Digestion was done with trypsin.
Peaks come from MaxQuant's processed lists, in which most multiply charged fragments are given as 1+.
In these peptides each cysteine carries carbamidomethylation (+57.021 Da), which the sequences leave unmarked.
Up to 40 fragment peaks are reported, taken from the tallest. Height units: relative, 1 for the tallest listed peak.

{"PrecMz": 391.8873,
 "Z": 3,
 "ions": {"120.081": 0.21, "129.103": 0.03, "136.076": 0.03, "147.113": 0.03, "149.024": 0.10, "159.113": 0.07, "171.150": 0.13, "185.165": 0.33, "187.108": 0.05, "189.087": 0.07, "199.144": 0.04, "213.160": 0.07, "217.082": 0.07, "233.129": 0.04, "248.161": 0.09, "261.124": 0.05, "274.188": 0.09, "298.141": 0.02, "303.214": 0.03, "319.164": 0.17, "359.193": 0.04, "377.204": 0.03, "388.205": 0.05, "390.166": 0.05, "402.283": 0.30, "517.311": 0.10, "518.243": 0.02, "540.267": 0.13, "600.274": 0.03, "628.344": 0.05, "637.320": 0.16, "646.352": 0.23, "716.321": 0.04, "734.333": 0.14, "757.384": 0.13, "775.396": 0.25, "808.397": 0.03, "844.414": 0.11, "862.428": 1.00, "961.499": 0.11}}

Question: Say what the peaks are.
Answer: 147.11 = y1+, 303.21 = y2+, 402.28 = y3+, 517.31 = y4+, 646.35 = y5+, 775.40 = y6+, 388.21 = y6++, 862.43 = y7+, 961.50 = y8+, 213.16 = b2+, 129.10 = y1-H2O+, 628.34 = y5-H2O+, 757.38 = y6-H2O+, 844.41 = y7-H2O+, 185.17 = a2+, 159.11 = int(VS-CO), 171.15 = int(VV-CO), 187.11 = int(VS), 189.09 = int(SE-CO), 199.14 = int(VV), 217.08 = int(SE)

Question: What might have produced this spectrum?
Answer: LVVSEEDVRK
Posterior probability: 0.99

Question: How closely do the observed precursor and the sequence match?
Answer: m/z calculated: 391.8873. Resulting error: 0.0 ppm.

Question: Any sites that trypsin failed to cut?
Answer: 1 found, after R9.

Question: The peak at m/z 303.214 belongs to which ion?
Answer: For m/z 303.214, the assignment is y2+: the last 2 residues (RK), charge 1+.